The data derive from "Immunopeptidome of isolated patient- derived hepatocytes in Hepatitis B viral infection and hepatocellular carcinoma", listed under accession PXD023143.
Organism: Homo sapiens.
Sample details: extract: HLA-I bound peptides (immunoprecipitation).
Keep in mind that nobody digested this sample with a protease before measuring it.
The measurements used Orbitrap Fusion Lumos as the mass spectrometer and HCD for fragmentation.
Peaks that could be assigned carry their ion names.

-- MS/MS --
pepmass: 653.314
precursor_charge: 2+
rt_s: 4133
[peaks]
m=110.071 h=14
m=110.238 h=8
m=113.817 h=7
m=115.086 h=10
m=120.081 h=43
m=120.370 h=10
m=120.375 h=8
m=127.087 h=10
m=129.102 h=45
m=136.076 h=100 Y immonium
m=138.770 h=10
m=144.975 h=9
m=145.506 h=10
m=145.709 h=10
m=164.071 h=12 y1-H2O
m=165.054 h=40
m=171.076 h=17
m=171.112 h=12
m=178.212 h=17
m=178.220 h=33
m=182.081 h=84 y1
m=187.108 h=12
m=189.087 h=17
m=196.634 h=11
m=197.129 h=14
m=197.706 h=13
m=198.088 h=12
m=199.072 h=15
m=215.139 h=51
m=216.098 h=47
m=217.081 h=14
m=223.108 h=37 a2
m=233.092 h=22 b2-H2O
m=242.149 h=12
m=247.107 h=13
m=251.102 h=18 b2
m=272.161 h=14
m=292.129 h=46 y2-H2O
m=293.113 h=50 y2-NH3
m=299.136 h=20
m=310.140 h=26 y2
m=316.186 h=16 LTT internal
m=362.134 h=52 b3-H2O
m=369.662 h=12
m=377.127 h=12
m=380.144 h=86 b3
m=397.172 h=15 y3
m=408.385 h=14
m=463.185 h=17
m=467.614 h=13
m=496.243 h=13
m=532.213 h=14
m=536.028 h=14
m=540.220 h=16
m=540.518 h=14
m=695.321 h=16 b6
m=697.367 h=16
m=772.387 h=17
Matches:
* YSELTTLTSQY [99%]
Modifications: none
Chemical formula: C58H88N12O22
Bonds covered: 6 of 10
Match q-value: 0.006
Measured neutral mass: 1304.613 Da
Order taken from the database: Y1-S2, L4-T6, L7-T8